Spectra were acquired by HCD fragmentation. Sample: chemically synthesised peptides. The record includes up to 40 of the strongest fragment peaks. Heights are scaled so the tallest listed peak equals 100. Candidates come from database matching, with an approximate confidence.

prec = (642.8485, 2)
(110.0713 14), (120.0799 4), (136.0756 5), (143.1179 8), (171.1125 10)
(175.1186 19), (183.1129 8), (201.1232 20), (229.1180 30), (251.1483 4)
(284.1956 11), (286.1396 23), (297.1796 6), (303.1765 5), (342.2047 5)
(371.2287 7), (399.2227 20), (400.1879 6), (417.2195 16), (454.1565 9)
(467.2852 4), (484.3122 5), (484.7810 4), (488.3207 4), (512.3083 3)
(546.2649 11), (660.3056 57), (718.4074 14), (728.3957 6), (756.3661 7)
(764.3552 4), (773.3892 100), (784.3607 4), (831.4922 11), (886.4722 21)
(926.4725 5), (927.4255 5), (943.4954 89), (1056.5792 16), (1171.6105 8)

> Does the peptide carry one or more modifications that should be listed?
Nope.

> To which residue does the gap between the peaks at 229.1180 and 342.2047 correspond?
The match is leucine or isoleucine (L/I): gap 113.0867, residue mass 113.0841.

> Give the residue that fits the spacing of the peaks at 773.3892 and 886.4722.
The gap comes to 113.0830. The residue that fits is leucine or isoleucine (L/I), residue mass 113.0841.

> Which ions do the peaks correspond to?
175.1186 y1, 303.1765 y2, 417.2195 y3, 546.2649 y4, 660.3056 y5, 773.3892 y6, 886.4722 y7, 943.4954 y8, 1056.5792 y9, 1171.6105 y10, 229.1180 b2, 342.2047 b3, 399.2227 b4, 512.3083 b5, 756.3661 y6-NH3, 926.4725 y8-NH3, 201.1232 a2, 371.2287 a4, 484.3122 a5, 143.1179 int. IG-CO, 171.1125 int. IG, 284.1956 int. IGI, 286.1396 int. DIG

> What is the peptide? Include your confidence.
- LDIGIINENQR (prob. 0.99)

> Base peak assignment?
The ion y6 accounts for m/z 773.3892: the last 6 residues (INENQR), charge 1+.

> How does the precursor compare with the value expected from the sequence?
Compared with the calculated m/z (642.8490), the error amounts to -0.7 ppm.

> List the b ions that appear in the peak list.
b2, b3, b4 and b5.